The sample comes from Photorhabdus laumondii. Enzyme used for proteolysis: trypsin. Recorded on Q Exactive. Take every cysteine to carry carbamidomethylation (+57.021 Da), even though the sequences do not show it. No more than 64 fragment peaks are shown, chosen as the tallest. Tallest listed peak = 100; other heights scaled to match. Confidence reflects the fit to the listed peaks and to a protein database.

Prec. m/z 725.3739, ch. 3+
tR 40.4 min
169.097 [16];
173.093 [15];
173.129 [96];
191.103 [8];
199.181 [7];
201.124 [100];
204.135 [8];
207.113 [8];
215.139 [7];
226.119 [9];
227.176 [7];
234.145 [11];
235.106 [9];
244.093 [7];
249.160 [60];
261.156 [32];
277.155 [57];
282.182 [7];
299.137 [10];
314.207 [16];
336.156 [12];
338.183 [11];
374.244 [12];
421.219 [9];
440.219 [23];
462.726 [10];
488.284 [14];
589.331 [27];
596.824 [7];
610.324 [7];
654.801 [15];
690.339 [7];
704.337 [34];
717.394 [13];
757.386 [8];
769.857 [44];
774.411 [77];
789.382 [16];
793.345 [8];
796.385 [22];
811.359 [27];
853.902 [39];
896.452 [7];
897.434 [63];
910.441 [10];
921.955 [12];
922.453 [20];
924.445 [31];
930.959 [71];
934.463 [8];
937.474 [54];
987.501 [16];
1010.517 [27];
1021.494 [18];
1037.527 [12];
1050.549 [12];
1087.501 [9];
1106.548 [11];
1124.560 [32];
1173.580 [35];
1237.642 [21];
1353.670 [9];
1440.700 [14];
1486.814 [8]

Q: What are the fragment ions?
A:
  204.135 y2
  261.156 y3
  374.244 y4
  488.284 y5
  589.331 y6
  717.394 y7
  774.411 y8
  937.474 y9
  1353.670 y13
  1440.700 y14
  789.382 y15²⁺
  930.959 y18²⁺
  987.501 y19²⁺
  201.124 b2
  314.207 b3
  1124.560 b11
  1237.642 b12
  757.386 y8-NH3
  921.955 y18-H2O²⁺
  922.453 y18-NH3²⁺
  1106.548 b11-H2O
  610.324 b12-H2O²⁺
  173.129 a2
  199.181 LL-CO internal
  227.176 LL internal
  249.160 IY-CO internal
  277.155 IY internal
  421.219 PSVH internal

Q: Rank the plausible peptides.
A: SLLPSVHSSSEIYGQTNIGGK (near certain)

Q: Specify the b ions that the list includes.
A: b2, b3, b11 and b12.